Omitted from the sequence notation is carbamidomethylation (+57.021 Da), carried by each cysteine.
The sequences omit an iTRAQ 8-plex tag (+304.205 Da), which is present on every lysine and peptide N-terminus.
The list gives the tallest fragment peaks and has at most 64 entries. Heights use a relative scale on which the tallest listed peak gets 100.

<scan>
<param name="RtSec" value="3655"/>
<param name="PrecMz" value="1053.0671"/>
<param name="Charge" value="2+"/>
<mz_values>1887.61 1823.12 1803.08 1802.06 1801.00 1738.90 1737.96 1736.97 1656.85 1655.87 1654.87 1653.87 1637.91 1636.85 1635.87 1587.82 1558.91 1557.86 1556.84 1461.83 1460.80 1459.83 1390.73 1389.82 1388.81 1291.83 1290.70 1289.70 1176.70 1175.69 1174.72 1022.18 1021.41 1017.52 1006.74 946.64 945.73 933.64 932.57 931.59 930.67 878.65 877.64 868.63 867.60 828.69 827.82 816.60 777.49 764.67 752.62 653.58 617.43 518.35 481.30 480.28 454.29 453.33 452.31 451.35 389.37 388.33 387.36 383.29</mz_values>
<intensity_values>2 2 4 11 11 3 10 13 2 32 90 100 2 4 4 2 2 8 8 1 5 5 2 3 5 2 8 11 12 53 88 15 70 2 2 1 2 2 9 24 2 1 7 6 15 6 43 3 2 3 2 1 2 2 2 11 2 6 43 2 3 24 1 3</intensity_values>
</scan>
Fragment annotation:
y3-NH3 388.33
y3-NH3+i 389.37
b1 452.31
b1+i 453.33
y4 518.35
y5 617.43
y6 764.67
b5 816.60
y15²⁺ 827.82
y7 877.64
y7+i 878.65
b6 931.59
b6+i 932.57
y10 1174.72
y10+i 1175.69
y11 1289.70
y11+i 1290.70
y12 1388.81
y12+i 1389.82
y13 1459.83
y14 1556.84
y14+i 1557.86
y15-H2O 1635.87
y15 1653.87
y15+i 1654.87
b14 1802.06
b14+i 1803.08
Rank 1: M(+15.99)PPAVDPAELFVLTER (0.99)
Modified residues: oxidation on M1; Chemical formula: C88[13C]7H153N22[15N]O28S; Monoisotopic mass: 2104.1181 Da; Mass error: +0.7 ppm; Explained intensity: 69%; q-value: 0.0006; Neutral mass: 2104.120 Da; Order not fixed by the main ion series: P7-E9, L13-T14, E15-R16

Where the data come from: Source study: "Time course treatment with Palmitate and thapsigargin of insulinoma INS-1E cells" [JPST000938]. The sample material stems from Rattus rattus. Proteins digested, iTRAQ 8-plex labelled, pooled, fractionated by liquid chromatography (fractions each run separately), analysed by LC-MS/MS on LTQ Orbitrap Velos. Recorded for this sample: material: INS-1E insulinoma cells; strain: INS-1E. Protease: trypsin. Recorded with CID fragmentation (instrument: LTQ Orbitrap Velos). Fragments were measured at unit resolution, so match them within 0.5 m/z.